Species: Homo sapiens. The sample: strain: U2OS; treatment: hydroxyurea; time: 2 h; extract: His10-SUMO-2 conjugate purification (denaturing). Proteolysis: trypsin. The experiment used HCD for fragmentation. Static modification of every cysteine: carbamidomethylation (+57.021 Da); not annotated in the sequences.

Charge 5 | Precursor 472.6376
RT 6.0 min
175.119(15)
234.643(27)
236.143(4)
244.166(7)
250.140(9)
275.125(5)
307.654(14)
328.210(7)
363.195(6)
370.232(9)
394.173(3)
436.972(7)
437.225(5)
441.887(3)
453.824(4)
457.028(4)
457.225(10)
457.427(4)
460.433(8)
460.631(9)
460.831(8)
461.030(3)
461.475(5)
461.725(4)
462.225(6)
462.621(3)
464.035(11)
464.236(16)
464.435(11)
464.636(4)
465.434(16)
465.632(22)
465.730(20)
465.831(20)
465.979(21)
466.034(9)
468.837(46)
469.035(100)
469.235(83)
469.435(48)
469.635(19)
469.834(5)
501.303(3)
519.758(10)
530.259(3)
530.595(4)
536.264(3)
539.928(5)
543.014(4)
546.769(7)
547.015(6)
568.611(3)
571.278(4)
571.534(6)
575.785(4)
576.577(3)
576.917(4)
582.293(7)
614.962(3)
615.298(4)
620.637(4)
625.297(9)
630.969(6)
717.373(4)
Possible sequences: {"RGREDRQHREPSEQEHRR via the M+1 peak": "medium", "RGREDRQ[Deamidated]HREPSEQEHRR": "very low"}
From protein: Smad nuclear-interacting protein 1 (SNIP1, Q8TAD8); Protein positions: 117-134; Measured neutral mass: 2358.152 Da (M+1 peak)
Assigned peaks, assuming the first: y_1 175.119 | y_3^2+ 234.643 | b_4^2+ 250.140 | b_5^2+ 307.654 | y_5^2+ 363.195 | b_3 370.232 | y_10^3+ 441.887 | y_7-H2O^2+ 462.225 | precursor-H2O^5+ 468.837 | precursor-NH3^5+ 469.035 | precursor-NH3^5+ isotope 469.235 | precursor-NH3^5+ 2nd isotope 469.435 | precursor-NH3^5+ 3rd isotope 469.635 | y_8^2+ 519.758 | y_12^3+ 530.259 | y_12^3+ isotope 530.595 | y_13^3+ 582.293 | y_14^3+ 620.637 | b_15^3+ 630.969